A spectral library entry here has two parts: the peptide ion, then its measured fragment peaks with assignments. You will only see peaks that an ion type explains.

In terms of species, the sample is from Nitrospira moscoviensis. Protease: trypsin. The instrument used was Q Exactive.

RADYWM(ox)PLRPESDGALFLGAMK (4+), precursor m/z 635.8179
227.103 11 internal PE
233.165 100 internal LF-28
242.151 15 internal GAL
261.161 30 internal LF
278.154 27 y(2)
318.182 13 internal FLG
343.173 39 b(3)
406.213 49 y(4)
506.237 28 b(4)
519.298 43 y(5)
664.321 12 a(5)
666.366 51 y(6)
692.317 27 b(5)
779.451 14 y(7)
817.376 15 b(13)^2+
845.889 20 b(14)^2+
851.456 19 y(16)^2+
881.401 21 b(15)^2+
Probability correct: 99%

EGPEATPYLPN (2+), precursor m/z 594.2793
86.097 10 immonium L/I
133.060 9 y(1)
136.075 5 immonium Y
155.081 2 internal GP
173.092 2 internal AT
199.107 2 internal TP
213.086 15 y(2)-17
227.101 8 internal PE
230.112 100 y(2)
233.127 6 internal PY-28
261.122 10 internal PY
266.113 4 b(3)-18
284.123 5 b(3)
298.138 6 internal PEA
343.196 4 y(3)
355.158 2 internal GPEA
362.168 2 internal TPY
374.205 4 internal PYL
395.154 4 b(4)-18
399.184 2 internal PEAT
413.163 2 b(4)
466.191 3 b(5)-18
475.250 2 internal TPYL
567.238 6 b(6)-18
585.245 2 b(6)
Probability correct: 99%